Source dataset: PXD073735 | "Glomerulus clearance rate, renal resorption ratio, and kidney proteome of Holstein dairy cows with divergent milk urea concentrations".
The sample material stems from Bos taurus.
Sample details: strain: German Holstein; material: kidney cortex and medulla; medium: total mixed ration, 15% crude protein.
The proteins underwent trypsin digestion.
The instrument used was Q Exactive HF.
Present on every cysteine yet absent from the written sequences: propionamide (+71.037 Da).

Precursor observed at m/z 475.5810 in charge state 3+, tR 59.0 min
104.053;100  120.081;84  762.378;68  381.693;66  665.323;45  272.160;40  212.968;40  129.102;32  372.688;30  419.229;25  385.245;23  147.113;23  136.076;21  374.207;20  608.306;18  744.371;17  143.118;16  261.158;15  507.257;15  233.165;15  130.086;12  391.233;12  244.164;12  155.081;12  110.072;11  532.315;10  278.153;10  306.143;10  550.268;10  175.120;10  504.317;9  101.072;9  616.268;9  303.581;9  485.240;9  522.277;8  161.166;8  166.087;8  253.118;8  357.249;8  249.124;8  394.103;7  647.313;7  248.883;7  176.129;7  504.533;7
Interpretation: TGIIFMPGTTQMK [high]
Molecular formula: C63H105N15O18S2
Calculated monoisotopic mass: 1423.7203 Da
Precursor error: +0.6 ppm
Share of listed intensity explained: 72%
Bond coverage: 9 of 12
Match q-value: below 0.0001
Protein match: Acyl-coenzyme A synthetase ACSM1, mitochondrial (ACSM1, Q9BEA2)
Order not shown by the fragments: T1-I3, T10-Q11
Explained peaks: 101.072 is imm. Q, 104.053 is imm. M, 120.081 is imm. F, 129.102 is y1-H2O, 130.086 is y1-NH3, 147.113 is y1, 155.081 is internal-PG, 233.165 is internal-IF-CO, 244.164 is a3, 261.158 is internal-IF, 272.160 is b3, 278.153 is y2, 357.249 is a4, 372.688 is y7-H2O^2+, 381.693 is y7^2+, 385.245 is b4, 504.317 is a5, 507.257 is y4, 532.315 is b5, 608.306 is y5, 647.313 is y6-H2O, 665.323 is y6, 744.371 is y7-H2O, 762.378 is y7